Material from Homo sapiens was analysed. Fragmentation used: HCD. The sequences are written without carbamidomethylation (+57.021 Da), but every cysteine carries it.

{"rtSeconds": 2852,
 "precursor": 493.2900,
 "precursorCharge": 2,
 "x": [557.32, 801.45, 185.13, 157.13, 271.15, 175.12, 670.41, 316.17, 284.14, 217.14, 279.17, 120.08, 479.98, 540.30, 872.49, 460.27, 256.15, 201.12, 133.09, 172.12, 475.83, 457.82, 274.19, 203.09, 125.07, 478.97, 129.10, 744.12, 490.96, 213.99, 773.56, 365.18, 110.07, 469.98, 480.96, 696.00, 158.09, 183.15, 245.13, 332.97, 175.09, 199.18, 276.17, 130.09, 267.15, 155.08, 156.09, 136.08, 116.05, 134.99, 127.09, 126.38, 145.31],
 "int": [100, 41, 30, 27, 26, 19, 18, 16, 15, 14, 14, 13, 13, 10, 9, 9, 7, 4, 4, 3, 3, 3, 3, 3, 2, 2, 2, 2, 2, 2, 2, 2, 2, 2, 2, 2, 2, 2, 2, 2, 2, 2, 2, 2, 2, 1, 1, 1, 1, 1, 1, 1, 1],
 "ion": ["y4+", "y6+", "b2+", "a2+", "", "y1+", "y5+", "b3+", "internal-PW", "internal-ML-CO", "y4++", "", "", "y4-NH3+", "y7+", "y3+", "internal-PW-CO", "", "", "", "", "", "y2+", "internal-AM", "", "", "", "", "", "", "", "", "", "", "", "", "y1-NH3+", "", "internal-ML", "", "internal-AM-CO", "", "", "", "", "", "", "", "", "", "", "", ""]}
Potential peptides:
1) LAMLPWVR - 99%
Modifications: none; Theoretical neutral mass: 984.5579 Da; Error: +7.7 ppm; Source protein: Inositol oxygenase (MIOX, Q9UGB7); Residues: 240-247; Taxon: Homo sapiens; Observed mass: 984.565 Da; Order taken from the database: none